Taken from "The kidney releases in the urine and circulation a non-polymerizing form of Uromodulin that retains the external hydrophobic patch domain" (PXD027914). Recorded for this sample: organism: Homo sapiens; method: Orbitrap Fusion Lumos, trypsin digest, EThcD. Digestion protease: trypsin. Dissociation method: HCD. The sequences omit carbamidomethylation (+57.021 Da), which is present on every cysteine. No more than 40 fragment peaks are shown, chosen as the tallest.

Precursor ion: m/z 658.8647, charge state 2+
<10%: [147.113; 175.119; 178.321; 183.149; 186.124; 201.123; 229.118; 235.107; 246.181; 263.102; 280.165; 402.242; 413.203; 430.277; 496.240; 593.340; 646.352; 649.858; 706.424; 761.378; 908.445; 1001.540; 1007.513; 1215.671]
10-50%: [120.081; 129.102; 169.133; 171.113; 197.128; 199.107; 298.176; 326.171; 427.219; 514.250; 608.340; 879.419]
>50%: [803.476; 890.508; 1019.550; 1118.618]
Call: TPVESPLYALAR
Reliability: near certain
Chemical formula: C60H97N15O18
Calculated monoisotopic mass: 1315.7136 Da
Precursor mass error: +0.9 ppm
Matched intensity: 85%
Bonds covered: 9 of 11
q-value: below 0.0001
Marked peaks: y1 at 175.119; y4 at 430.277; y5 at 593.340; y6 at 706.424; y7 at 803.476; y7^2 at 402.242; y8 at 890.508; y9 at 1019.550; y10 at 1118.618; y11 at 1215.671; y11^2 at 608.340; b2 at 199.107; b3 at 298.176; b4 at 427.219; b5 at 514.250; y9-H2O at 1001.540; b3-H2O at 280.165; b5-H2O at 496.240; a2 at 171.113; precursor-H2O^2 at 649.858; int PV-CO at 169.133; int PV at 197.128; int VE-CO at 201.123; int VE at 229.118; int YA at 235.107; int PVE at 326.171; int PVES at 413.203